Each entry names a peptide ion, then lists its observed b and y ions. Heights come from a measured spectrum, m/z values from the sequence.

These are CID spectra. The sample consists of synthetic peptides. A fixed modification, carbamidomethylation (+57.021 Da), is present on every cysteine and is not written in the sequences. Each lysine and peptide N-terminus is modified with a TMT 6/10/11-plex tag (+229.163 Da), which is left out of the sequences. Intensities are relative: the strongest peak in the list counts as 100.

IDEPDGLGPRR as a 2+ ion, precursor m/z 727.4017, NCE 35
328.204	6	y6^2+
331.220	1	y2
343.254	4	b1
428.273	4	y3
434.243	3	y8^2+
458.281	69	b2
485.294	3	y4
498.765	3	y9^2+
556.278	3	y10^2+
587.324	29	b3
598.378	51	y5
640.346	28	b10^2+
655.400	86	y6
684.377	13	b4
770.427	3	y7
799.404	100	b5
856.425	1	b6
867.480	13	y8
969.509	4	b7
996.522	22	y9
1026.531	2	b8
1111.549	3	y10
1279.684	32	b10

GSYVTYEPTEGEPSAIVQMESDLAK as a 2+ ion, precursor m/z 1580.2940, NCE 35
537.287	15	b3
560.397	18	y3
636.355	24	b4
675.424	5	y4
737.403	21	b5
762.456	11	y5
873.961	6	y14^2+
891.498	8	y6
900.466	26	b6
1022.539	10	y7
1029.509	100	b7
1126.562	3	b8
1150.598	10	y8
1227.609	5	b9
1249.666	23	y9
1312.154	1	y22^2+
1356.652	25	b10
1362.750	13	y10
1413.674	8	b11
1433.787	8	y11
1520.819	4	y12
1542.716	49	b12
1617.872	58	y13
1639.769	1	b13
1726.801	3	b14
1746.915	3	y14
1797.838	7	b15
1803.936	31	y15
1910.922	9	b16
1932.979	4	y16

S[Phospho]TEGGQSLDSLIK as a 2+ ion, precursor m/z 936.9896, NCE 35
376.276	84	y1
397.169	7	b1
459.297	4	y6^2+
489.360	25	y2
498.216	1	b2
502.813	3	y7^2+
566.842	3	y8^2+
595.353	4	y9^2+
602.444	13	y3
627.259	13	b3
684.280	12	b4
688.385	10	y11^2+
689.476	100	y4
738.909	4	y12^2+
741.302	21	b5
804.503	38	y5
869.360	22	b6
917.587	10	y6
956.392	3	b7
1004.619	24	y7
1069.476	7	b8
1132.677	9	y8
1184.503	44	b9
1189.699	10	y9
1246.720	34	y10
1271.535	6	b10
1375.763	6	y11
1384.620	3	b11
1476.811	13	y12
1497.703	25	b12

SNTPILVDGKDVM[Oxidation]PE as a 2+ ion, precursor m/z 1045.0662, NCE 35
431.245	10	b2
532.293	20	b3
629.346	5	b4
742.430	30	b5
799.961	75	b11^2+
849.496	40	b12^2+
855.514	20	b6
923.013	100	b13^2+
954.582	25	b7
971.540	10	b14^2+
1020.523	50	y7
1069.609	90	b8
1135.550	15	y8
1234.619	5	y9
1347.703	5	y10
1557.840	10	y12